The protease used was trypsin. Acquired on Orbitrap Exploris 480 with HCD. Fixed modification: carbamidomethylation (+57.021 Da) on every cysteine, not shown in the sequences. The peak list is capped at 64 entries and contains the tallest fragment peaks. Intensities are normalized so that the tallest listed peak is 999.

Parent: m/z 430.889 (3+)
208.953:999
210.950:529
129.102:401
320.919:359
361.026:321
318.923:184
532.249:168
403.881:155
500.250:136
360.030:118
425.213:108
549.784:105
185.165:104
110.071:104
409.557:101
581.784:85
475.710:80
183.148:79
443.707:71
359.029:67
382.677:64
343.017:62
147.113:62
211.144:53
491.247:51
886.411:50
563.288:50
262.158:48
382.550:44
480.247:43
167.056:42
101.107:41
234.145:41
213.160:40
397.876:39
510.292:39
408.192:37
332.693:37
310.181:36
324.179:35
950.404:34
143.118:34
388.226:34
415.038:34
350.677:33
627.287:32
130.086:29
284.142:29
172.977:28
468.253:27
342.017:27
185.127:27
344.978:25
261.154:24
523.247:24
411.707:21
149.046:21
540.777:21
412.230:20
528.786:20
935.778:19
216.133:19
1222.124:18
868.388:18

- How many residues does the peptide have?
  The peptide has 11 residues.

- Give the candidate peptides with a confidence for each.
  KVIADHM[Oxidation]VM[Oxidation]SK [near certain]

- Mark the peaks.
  101.107: a1 | 110.071: imm(H) | 129.102: y1-18 | 130.086: y1-17 | 147.113: y1 | 211.144: b2-17 | 216.133: y2-18 | 234.145: y2 | 324.179: b6-17(2+) | 332.693: b6(2+) | 350.677: y6-64(2+) | 382.677: y6(2+) | 409.557: precursor-64(3+) | 425.213: precursor-17(3+) | 443.707: y8-64(2+) | 475.710: y8(2+) | 480.247: y4 | 500.250: y9-64(2+) | 510.292: b5-17 | 523.247: y9-18(2+) | 532.249: y9(2+) | 549.784: y10-64(2+) | 563.288: y5-64 | 581.784: y10(2+) | 627.287: y5 | 886.411: y8-64 | 950.404: y8

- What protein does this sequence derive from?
  Dihydrolipoamide acetyltransferase component of pyruvate dehydrogenase complex (DW712_16375, A0A414L687, Bacteroides intestinalis), residues 238 to 248; it is shared, with other genes numbering 6.

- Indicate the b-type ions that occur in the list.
  b6.

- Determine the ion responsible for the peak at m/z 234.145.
  The ion at m/z 234.145 is y2, corresponding to the last 2 residues (SK), charge 1+.

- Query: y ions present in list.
  y1, y2, y4, y5, y6, y8, y9 and y10.